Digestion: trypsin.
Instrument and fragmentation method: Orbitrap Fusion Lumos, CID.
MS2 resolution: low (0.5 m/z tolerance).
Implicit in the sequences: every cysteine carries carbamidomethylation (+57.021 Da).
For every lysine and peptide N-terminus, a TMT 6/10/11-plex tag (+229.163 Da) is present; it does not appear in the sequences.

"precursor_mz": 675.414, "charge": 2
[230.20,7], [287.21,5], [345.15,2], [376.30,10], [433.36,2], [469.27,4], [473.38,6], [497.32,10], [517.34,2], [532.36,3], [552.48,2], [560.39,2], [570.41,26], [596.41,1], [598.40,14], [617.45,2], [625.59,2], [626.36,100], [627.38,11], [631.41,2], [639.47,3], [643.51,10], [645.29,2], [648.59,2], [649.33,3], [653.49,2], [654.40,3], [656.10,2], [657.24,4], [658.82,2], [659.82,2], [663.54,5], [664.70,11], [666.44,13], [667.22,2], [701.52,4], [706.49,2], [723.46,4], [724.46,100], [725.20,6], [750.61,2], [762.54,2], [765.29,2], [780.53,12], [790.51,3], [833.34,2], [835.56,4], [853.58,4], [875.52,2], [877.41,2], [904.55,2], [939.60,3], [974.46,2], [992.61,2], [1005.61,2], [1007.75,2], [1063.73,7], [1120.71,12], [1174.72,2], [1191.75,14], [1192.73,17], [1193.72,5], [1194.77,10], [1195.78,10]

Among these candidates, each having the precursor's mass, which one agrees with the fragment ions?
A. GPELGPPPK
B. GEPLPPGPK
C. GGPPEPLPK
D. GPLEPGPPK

GPLEPGPPK, candidate D.

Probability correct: 0.99
Explained peaks: {"y(5)": 724.46, "b(4)": 626.36, "y(3)": 570.41, "a(4)": 598.40, "precursor-H2O++": 666.44, "b(6)": 780.53, "y(4)": 627.38, "y(1)": 376.30, "b(3)": 497.32, "y(8)": 1063.73, "y(2)": 473.38, "b(1)": 287.21, "b(5)": 723.46, "y(6)": 853.58, "y(6)-H2O": 835.56, "a(3)": 469.27, "y(8)++": 532.36, "b(8)": 974.46, "b(6)-H2O": 762.54, "b(7)": 877.41}